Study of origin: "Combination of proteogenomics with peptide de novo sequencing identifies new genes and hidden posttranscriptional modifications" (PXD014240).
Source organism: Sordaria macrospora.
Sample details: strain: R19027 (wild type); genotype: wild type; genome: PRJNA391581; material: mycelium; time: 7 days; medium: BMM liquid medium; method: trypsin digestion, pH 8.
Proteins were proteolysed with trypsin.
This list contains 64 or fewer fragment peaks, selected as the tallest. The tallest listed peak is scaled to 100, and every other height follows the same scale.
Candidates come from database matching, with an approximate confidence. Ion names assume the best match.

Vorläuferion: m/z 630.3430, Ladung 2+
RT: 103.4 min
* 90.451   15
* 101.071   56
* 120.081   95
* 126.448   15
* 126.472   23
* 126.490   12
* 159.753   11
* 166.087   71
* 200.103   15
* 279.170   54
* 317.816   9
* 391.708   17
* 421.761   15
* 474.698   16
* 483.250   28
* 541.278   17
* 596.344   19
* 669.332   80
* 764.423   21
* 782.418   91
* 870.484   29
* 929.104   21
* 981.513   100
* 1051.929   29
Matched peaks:
- 166.087: y1 +F
- 279.170: y2 +L
- 541.278: b5
- 669.332: b6 +Q
- 782.418: b7 +L
- 981.513: b9 +AQ
- 200.103: internal AQ
- 101.071: imm(Q)
- 120.081: imm(F)
Rank 1: WPASVQLAQLF
Confidence: very high, 99%
PTMs: none
Monoisotopic mass: 1258.6710 Da
Mass error: +0.3 ppm
Explained intensity: 67%
Backbone bonds with an ion: 5 of 10
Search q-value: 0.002
Neutral mass: 1258.671 Da
Order not fixed by the main ion series: W1-V5, A8-Q9